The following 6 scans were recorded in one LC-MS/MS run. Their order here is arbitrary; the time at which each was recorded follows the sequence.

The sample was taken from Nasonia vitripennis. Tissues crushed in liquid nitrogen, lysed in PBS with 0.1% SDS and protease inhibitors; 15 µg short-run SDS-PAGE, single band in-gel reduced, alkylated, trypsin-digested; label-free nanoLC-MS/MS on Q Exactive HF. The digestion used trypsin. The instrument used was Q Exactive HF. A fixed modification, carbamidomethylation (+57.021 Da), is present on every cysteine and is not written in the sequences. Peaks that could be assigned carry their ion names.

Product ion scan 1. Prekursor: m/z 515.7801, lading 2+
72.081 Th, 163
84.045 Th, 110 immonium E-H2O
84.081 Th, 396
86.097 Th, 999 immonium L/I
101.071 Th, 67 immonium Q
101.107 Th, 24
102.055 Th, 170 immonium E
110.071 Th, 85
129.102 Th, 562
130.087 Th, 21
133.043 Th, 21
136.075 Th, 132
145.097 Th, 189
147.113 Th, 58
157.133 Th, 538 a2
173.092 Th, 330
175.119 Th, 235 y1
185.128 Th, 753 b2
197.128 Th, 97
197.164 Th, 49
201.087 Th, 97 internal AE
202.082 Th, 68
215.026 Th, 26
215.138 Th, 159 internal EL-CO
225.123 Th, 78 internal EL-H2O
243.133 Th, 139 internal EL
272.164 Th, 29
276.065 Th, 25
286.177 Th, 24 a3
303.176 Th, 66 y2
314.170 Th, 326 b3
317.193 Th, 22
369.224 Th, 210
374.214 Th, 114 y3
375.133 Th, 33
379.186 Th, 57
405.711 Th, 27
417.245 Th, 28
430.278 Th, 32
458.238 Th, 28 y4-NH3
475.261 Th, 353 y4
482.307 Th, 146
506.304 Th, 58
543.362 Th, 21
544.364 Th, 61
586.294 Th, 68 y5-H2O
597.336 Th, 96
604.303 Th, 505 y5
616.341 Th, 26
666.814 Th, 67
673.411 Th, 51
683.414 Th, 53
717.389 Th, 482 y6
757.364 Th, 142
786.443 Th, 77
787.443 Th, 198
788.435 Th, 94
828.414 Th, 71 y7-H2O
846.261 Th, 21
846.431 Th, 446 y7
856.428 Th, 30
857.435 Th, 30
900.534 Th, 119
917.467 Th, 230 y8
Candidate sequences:
- LAELETAQR (secure, 99%)
Probable second peptide in the scan: TAVCDIPPR, charge 2, m/z 514.76; its peaks: b2 173.092, y3 369.224, y4 482.307, y5 597.336, y6 757.364, y7 856.428
Recorded at 28.6 min

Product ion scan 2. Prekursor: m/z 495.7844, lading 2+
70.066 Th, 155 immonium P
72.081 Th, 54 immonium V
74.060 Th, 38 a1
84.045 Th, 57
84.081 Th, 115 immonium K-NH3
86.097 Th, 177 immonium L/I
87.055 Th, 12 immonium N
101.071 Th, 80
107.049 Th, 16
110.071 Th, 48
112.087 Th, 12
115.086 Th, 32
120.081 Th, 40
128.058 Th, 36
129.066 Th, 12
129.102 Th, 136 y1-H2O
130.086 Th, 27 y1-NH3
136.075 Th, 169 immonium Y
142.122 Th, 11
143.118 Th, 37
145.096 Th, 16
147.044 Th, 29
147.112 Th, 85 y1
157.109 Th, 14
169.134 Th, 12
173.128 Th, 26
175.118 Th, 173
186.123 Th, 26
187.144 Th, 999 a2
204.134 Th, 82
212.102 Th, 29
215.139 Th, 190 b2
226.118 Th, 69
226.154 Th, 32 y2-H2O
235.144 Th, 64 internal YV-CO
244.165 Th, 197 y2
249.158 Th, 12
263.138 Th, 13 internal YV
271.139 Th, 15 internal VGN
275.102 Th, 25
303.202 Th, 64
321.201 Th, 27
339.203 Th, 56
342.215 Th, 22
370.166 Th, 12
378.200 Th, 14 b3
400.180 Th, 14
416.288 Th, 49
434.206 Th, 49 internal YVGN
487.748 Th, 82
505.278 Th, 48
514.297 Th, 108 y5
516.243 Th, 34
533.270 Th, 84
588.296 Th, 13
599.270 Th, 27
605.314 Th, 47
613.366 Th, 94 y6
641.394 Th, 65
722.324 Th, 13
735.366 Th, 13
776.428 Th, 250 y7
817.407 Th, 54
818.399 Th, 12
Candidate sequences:
- TIYVGNVPK (secure, 99%)
Recorded at 37.6 min

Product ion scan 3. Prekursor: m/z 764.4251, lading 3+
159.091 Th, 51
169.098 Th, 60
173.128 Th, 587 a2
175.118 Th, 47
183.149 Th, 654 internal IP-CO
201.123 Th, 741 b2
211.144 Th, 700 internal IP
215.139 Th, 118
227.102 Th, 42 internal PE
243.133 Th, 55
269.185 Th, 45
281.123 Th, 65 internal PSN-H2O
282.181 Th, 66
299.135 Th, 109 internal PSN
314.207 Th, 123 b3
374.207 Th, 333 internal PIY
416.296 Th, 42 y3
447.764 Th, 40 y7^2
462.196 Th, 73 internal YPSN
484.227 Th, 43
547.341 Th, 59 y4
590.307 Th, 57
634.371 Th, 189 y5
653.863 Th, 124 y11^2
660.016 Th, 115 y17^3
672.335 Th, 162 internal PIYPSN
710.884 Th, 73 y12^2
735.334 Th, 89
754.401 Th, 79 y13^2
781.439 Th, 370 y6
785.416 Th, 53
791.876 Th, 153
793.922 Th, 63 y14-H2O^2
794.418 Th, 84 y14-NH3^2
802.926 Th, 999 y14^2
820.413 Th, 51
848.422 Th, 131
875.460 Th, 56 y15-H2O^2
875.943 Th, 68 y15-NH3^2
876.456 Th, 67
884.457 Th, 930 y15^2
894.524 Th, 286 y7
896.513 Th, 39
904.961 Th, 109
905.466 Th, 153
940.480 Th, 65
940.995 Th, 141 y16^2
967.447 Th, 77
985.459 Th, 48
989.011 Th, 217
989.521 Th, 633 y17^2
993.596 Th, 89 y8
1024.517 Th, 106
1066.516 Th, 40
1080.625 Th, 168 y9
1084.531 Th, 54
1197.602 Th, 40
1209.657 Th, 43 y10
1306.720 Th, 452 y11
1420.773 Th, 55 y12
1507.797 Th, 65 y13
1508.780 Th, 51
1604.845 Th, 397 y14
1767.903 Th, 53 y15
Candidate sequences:
- SIIPIYPSNPESVIFSMLRK (probable, 90%)
Recorded at 86.2 min

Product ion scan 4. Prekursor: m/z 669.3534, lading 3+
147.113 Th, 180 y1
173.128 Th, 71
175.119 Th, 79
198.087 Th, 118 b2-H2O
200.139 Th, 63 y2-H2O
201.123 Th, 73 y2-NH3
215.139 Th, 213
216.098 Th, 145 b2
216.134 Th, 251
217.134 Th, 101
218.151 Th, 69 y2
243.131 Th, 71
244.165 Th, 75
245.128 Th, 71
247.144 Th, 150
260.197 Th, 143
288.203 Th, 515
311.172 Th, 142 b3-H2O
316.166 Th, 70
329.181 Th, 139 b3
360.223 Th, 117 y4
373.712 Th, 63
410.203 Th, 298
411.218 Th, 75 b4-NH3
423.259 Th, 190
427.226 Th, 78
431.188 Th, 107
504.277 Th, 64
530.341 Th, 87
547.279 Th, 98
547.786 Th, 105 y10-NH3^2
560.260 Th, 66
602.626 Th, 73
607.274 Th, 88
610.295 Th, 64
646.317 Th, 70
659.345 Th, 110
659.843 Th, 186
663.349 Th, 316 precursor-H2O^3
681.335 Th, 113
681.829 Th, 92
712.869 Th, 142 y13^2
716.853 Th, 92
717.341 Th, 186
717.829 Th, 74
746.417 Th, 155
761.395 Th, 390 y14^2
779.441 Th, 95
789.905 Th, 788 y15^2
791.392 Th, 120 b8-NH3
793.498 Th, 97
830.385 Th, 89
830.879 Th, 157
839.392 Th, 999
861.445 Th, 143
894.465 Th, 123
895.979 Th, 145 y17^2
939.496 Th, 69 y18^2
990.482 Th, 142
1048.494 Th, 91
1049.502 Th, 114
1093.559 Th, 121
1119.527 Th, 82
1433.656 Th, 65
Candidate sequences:
- QSLVGPPESMREHVVAAAK (secure, 99%)
Recorded at 42.1 min

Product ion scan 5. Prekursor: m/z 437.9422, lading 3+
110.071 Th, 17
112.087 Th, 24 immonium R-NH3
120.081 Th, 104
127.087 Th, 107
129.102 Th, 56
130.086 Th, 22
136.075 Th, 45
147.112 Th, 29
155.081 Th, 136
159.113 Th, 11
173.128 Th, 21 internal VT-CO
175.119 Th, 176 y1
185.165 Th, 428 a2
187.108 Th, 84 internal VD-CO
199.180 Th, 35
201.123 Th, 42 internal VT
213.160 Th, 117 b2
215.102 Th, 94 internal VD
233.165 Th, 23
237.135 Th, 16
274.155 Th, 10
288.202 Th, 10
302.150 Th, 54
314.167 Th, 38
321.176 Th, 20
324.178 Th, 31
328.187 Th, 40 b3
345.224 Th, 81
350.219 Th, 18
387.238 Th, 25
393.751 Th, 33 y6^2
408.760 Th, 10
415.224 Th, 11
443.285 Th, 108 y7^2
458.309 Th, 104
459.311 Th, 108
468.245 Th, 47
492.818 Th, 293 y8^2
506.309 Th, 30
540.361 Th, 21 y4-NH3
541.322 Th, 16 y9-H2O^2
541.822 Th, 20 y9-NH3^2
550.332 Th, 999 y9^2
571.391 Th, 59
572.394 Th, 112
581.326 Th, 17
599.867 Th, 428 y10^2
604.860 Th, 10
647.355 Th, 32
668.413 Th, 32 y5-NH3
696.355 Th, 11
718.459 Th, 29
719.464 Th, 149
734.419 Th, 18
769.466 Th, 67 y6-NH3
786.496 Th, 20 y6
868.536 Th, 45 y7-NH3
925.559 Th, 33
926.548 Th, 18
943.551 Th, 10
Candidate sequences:
- IVDVVTQLLRR (secure, 99%)
Probable second peptide in the scan: VHLVGIDIFSSK, charge 3, m/z 438.92; its peaks: y1 147.112, b2 237.135, y3 321.176, b3 350.219, y4 468.245, b5 506.309, y5 581.326, y6 696.355, b7 734.419
Recorded at 71.1 min

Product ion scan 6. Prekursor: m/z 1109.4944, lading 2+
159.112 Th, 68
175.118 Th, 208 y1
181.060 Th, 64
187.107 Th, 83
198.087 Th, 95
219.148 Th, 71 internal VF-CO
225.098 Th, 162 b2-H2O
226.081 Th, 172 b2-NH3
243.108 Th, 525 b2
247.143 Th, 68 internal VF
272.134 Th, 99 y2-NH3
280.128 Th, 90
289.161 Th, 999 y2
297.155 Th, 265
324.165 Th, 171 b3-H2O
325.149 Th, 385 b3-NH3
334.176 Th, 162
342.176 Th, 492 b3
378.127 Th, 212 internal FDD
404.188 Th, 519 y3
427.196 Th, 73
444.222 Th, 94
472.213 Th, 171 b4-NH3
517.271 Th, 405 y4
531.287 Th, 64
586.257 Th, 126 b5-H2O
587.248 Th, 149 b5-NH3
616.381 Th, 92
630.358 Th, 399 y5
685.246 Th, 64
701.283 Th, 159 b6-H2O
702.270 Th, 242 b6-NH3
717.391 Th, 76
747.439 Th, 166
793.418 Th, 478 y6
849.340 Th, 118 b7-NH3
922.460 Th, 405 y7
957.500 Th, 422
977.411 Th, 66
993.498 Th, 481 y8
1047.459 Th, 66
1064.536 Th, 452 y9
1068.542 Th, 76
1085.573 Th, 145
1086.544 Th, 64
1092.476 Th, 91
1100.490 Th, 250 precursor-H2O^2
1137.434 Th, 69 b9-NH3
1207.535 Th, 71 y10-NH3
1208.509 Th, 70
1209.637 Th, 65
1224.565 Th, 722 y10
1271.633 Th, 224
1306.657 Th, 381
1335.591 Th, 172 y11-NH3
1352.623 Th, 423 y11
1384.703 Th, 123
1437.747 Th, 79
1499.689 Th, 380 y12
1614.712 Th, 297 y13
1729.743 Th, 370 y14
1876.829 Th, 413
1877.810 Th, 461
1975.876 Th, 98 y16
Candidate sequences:
- QNVFDDFQCAAEYLIDNR (secure, 99%)
Recorded at 89.9 min